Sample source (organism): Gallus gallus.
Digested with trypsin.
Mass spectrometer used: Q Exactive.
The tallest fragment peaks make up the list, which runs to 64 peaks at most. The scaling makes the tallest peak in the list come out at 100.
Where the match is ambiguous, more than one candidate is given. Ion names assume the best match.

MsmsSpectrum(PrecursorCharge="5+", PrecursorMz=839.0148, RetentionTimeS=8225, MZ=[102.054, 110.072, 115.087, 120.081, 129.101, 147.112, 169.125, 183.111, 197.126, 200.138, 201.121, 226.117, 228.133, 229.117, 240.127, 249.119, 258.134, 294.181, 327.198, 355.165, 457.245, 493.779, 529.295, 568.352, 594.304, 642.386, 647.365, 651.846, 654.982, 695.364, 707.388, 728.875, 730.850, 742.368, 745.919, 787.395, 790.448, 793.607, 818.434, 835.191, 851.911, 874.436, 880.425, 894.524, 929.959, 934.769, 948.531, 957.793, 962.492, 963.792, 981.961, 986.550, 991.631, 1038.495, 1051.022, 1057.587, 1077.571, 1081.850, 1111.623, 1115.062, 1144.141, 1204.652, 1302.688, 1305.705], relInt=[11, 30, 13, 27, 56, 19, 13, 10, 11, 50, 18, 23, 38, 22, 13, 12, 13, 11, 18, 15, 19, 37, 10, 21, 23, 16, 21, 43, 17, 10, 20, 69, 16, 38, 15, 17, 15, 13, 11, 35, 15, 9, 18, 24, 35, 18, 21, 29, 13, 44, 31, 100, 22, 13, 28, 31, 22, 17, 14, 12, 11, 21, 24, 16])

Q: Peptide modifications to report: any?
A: The answer is no.

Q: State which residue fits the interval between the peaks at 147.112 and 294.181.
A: The gap comes to 147.069. The residue that fits is phenylalanine (F), residue mass 147.068.

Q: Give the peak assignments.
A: {"147.11": "y1", "294.18": "y2", "457.25": "y3", "594.30": "y4", "707.39": "y5", "948.53": "y7", "1077.57": "y8", "1302.69": "y10", "651.85": "y10 2+", "695.36": "y11 2+", "981.96": "y16 2+", "654.98": "y16 3+", "228.13": "b2", "327.20": "b3", "730.85": "b12 2+", "787.40": "b13 2+", "851.91": "b14 2+", "880.43": "b15 2+", "929.96": "b16 2+", "1051.02": "b18 2+", "1115.06": "b19 2+", "963.79": "b25 3+", "1081.85": "b28 3+", "129.10": "y1-H2O", "200.14": "a2", "226.12": "internal PQ", "102.05": "imm E", "110.07": "imm H", "120.08": "imm F"}

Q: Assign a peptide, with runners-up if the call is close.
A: NLVQDKDHIMEHLEGVIEKPESEMSPQELQLHYFK
Reliability: confident, 99%
Probably co-isolated: VETGVLKPGMVVTFAPVNVTTEVK [z=3] - b2 229.12, y9 986.55, y10 1057.59, b11 1111.62, y11 1204.65, y12 1305.71